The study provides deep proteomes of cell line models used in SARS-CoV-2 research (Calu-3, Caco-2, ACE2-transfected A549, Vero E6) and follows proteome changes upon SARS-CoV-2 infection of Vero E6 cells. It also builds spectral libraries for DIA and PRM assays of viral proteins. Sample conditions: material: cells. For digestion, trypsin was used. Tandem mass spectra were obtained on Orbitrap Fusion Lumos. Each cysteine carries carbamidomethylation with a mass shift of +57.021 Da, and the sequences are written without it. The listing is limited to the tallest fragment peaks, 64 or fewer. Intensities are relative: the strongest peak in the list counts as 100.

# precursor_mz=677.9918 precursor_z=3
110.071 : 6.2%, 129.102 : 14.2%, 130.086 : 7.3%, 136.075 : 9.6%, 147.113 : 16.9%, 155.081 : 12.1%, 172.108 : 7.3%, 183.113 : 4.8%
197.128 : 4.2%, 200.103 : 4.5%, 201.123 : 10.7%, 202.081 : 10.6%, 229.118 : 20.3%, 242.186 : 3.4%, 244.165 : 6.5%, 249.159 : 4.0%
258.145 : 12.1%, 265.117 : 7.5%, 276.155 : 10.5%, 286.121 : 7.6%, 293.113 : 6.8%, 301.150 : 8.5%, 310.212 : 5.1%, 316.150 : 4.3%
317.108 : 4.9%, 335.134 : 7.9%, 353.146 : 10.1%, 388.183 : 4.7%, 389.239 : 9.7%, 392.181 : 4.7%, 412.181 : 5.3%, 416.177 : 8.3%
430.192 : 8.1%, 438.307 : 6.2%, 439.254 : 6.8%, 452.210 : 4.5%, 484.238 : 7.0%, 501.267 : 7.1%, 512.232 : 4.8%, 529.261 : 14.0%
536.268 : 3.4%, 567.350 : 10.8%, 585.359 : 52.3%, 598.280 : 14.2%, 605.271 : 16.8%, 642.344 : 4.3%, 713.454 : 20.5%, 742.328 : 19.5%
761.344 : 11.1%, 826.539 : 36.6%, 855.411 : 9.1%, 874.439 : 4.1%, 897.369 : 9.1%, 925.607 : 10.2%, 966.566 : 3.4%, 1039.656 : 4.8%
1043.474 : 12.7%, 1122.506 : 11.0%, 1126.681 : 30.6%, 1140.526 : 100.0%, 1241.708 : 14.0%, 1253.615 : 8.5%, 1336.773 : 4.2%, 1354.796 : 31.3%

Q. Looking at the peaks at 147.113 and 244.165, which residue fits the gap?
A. Peak-to-peak difference 97.052; matches proline (P), residue mass 97.053.

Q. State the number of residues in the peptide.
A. 18 residues long.

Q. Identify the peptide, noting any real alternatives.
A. QASTVEYLPGMLHSNCPK (firm)

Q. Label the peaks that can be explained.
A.
* 1140.526 = y10
* 742.328 = y6
* 147.113 = y1
* 605.271 = y5
* 129.102 = y1-H2O
* 598.280 = b6-H2O
* 1043.474 = y9
* 761.344 = b7-H2O
* 1122.506 = y10-H2O
* 136.075 = Imm-Y
* 855.411 = y7
* 1253.615 = y11
* 286.121 = internal PGM
* 172.108 = a2
* 130.086 = y1-NH3
* 244.165 = y2
* 110.071 = Imm-H
* 392.181 = internal VEY
* 388.183 = b4
* 200.103 = b2

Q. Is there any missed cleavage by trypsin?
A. None were missed.

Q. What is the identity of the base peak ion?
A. The identity of the m/z 1140.526 peak is y10: the last 10 residues (PGMLHSNCPK), charge 1+.